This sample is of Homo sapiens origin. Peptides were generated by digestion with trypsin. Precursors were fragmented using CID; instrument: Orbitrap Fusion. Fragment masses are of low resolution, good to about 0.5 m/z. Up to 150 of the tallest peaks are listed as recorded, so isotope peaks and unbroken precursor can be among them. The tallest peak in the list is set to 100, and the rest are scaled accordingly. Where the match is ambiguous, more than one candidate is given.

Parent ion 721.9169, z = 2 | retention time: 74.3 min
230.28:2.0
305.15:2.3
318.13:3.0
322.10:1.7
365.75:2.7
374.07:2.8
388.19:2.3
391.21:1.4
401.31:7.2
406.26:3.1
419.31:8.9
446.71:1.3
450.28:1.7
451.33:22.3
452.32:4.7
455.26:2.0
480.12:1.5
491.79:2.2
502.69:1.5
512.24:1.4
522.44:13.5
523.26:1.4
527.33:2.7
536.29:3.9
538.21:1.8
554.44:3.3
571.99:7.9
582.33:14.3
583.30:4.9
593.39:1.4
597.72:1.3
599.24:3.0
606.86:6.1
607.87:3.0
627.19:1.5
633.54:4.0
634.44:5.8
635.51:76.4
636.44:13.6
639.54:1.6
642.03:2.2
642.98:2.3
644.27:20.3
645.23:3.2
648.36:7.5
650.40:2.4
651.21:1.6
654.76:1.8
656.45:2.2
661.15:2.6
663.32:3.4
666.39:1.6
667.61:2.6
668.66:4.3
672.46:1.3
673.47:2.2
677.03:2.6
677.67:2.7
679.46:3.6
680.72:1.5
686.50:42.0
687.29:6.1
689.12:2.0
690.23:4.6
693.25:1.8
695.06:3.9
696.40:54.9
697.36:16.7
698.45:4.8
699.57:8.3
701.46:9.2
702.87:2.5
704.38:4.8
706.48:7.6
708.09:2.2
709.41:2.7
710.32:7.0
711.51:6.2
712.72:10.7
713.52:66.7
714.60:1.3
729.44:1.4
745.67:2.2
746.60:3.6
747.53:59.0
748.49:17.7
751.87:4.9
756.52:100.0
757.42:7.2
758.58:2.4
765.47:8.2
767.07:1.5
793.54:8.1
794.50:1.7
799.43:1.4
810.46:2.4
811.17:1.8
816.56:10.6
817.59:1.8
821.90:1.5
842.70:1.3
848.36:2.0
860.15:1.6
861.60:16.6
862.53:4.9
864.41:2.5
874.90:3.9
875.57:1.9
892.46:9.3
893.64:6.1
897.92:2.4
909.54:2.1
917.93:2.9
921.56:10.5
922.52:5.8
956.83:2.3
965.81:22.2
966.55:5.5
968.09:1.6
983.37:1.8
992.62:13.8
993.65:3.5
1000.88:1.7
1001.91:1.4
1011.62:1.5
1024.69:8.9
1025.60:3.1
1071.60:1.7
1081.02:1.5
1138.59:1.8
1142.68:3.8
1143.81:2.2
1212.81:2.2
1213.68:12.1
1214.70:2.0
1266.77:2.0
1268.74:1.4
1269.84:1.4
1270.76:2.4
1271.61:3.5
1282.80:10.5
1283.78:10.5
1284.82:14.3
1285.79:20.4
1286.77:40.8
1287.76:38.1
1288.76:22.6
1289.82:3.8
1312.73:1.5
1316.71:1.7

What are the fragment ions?
- y1 +K[TMTpro], 451.33
- y2 +A, 522.44
- y3 +Q, 650.40
- y4 +P, 747.53
- y5 +N, 861.60
- y6 +Y, 1024.69
- b1 +[TMTpro]-N, 419.31
- b2 +Y, 582.33
- b3 +N, 696.40
- b4 +P, 793.54
- b5 +Q, 921.56
- b6 +A, 992.62
- y3-NH3, 633.54
- b3-NH3, 679.46
- a2, 554.44
- a4, 765.47
- y1 iso1, 452.32
- y2 iso1, 523.26
- b2 iso1, 583.30
- b3 iso1, 697.36
- y4 iso1, 748.49
- b4 iso1, 794.50
- y5 iso1, 862.53
- b5 iso1, 922.52
- b6 iso1, 993.65
- y6 iso1, 1025.60

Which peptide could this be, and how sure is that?
[TMTpro]-NYNPQAK[TMTpro], 99%